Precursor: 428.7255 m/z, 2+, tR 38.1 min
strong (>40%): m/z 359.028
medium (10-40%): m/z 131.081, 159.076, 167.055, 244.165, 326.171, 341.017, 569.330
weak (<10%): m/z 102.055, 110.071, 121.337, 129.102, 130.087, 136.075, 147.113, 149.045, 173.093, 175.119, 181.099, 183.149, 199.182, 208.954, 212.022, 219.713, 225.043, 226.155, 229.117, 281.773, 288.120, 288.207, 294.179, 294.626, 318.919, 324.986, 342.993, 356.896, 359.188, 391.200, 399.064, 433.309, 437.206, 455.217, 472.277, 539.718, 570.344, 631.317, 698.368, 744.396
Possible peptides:
* SAEPLDPK 99%
Mods: none; Calculated mass: 855.4338 Da; Neutral mass: 855.436 Da; Residues the ladder does not order: S1-A2
Matched peaks: {"102.055": "E immonium", "129.102": "y1-H2O", "130.087": "y1-NH3", "131.081": "a2", "147.113": "y1", "159.076": "b2", "226.155": "y2-H2O", "244.165": "y2", "288.120": "b3", "326.171": "int. PLD", "359.188": "y3", "472.277": "y4", "569.330": "y5", "698.368": "y6"}

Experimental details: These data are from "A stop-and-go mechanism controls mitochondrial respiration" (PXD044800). The sample is from Saccharomyces cerevisiae. Peptides were generated by digestion with trypsin. The instrument in this experiment was Orbitrap Exploris 480.